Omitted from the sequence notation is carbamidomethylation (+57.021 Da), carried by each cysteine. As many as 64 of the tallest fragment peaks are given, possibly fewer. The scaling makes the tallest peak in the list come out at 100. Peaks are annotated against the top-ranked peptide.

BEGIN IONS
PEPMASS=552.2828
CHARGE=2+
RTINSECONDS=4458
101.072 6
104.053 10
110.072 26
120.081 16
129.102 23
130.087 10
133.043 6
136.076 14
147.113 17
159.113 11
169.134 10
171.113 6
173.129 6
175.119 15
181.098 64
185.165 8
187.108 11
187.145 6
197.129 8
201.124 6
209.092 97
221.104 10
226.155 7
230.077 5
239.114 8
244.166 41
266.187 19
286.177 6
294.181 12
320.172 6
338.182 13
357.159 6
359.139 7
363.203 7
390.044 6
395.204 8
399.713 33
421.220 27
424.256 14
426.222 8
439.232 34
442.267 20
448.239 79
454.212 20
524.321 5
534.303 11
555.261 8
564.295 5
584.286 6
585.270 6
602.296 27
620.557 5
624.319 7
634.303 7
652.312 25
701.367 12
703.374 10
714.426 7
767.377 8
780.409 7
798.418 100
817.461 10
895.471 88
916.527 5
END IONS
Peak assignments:
y1	147.113
y2	244.166
y4	442.267
y5	602.296
y6	701.367
y7	798.418
y7++	399.713
y8	895.471
y8++	448.239
b2	209.092
y1-H2O	129.102
y1-NH3	130.087
y2-H2O	226.155
y4-H2O	424.256
y5-H2O	584.286
y5-NH3	585.270
y7-H2O	780.409
y8-H2O++	439.232
a2	181.098
int(PV-CO)	169.134
int(PV)	197.129
int(PPV)	294.181
int(PVC)	357.159
int(CPT)	359.139
int(PPVC)	454.212
int(PVCPT)	555.261
int(PPVCPT)	652.312
immonium Q	101.072
immonium C(cam)	133.043
Peptide: (pyro)-QPPPVCPTPK
Certainty: 99%
Could also be: none close
Monoisotopic mass: 1102.5481 Da; Precursor error: +2.7 ppm; Backbone bonds with an ion: 7 of 9; Neutral mass: 1102.551 Da

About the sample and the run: The sample was prepared from Homo sapiens. Precursor fragmentation: HCD.